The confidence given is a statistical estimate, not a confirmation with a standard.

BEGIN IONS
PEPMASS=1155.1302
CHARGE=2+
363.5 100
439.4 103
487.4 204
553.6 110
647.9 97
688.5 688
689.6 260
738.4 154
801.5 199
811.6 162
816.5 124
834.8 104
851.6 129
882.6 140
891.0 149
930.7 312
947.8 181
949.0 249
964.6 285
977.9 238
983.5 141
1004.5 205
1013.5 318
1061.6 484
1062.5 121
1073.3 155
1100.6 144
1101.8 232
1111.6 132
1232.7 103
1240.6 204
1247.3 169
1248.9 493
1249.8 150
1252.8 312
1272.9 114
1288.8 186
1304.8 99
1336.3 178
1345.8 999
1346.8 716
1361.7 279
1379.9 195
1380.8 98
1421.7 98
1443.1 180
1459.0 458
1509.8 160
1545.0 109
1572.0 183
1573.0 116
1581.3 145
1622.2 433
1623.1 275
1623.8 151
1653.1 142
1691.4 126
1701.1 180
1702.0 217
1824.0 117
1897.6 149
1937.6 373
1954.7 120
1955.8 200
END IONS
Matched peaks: 487.4 is y4, 688.5 is y6 +SN, 801.5 is y7 +I, 930.7 is y8 +E, 1061.6 is y9 +M, 1288.8 is y11 +NI, 1345.8 is y12 +G, 1459.0 is y13 +I, 1572.0 is y14 +I, 1701.1 is y15 +E, 977.9 is y18²⁺ +GPV, 1013.5 is y19²⁺ +A, 738.4 is b7, 851.6 is b8 +I, 964.6 is b9 +I, 1248.9 is b12 +GNI, 1379.9 is b13 +M, 1622.2 is b15 +EI, 947.8 is b9-NH3, 689.6 is y6 isotope, 1062.5 is y9 isotope, 1249.8 is b12 isotope, 1346.8 is y12 isotope, 1380.8 is b13 isotope, 1573.0 is y14 isotope, 1623.1 is b15 isotope, 1702.0 is y15 isotope
Candidate sequences:
1. [+57.0215]-NLAGPVEIIGNIMEISNLLNK (confidence 0.65)

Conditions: Sample: Homo sapiens. BioID proximity biotinylation was used to map the in-cell neighbours of the invadopodia protein Tks5 in MDA-MB-231 breast cancer cells seeded on gelatin. Biotinylated proteins captured from cells expressing full-length Tks5-BirA*, PX-domain-deleted Tks5-BirA* (short form, not localized to invadopodia) or BirA* alone were compared by label-free quantification, with biological duplicates each injected three times. Experimental condition: strain: MDA-MB-231; material: cells; extract: avidin pulldown of biotinylated proteins. The peptides come from proteins digested with trypsin. Tandem mass spectra were obtained on LTQ Orbitrap Velos. Fragment tolerance: 0.5 m/z.